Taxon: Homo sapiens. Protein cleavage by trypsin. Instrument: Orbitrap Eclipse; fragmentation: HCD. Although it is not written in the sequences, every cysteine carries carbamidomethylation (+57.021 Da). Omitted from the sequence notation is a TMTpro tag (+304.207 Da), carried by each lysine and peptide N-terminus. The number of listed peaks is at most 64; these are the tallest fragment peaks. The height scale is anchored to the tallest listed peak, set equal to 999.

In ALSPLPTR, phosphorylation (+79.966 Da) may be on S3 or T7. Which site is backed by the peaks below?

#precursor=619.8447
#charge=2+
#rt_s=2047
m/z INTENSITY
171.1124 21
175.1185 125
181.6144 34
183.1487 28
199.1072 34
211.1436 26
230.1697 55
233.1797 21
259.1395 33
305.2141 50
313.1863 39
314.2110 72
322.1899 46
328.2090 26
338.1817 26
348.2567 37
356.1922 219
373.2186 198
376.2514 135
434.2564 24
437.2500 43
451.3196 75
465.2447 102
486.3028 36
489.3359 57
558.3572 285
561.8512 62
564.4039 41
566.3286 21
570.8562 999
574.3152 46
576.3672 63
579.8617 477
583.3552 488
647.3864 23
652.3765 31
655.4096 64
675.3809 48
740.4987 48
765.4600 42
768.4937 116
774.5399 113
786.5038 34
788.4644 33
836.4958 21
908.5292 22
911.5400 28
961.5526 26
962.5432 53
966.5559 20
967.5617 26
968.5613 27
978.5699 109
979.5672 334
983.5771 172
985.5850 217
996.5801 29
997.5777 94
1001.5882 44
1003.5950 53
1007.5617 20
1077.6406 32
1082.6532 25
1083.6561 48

It is on S3, making the peptide ALS(ph)PLPTR. Compatible with y(3) at 373.2186, y(4) at 486.3028 and y(5) at 583.3552: S3. Not compatible: T7.

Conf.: 99%
Peak labels: 175.1185 [y(1)] | 373.2186 [y(3)] | 486.3028 [y(4)] | 583.3552 [y(5)] | 376.2514 [b(1)] | 489.3359 [b(2)] | 259.1395 [y(2)-NH3] | 356.1922 [y(3)-NH3] | 566.3286 [y(5)-NH3] | 652.3765 [y(6)-H3PO4] | 765.4600 [y(7)-H3PO4] | 558.3572 [b(3)-H3PO4] | 655.4096 [b(4)-H3PO4] | 768.4937 [b(5)-H3PO4] | 348.2567 [a(1)] | 570.8562 [precursor-H3PO4 2+] | 171.1124 [internal-PT-CO] | 183.1487 [internal-PL-CO] | 199.1072 [internal-PT] | 211.1436 [internal-PL] | 305.2141 [cleaved tag]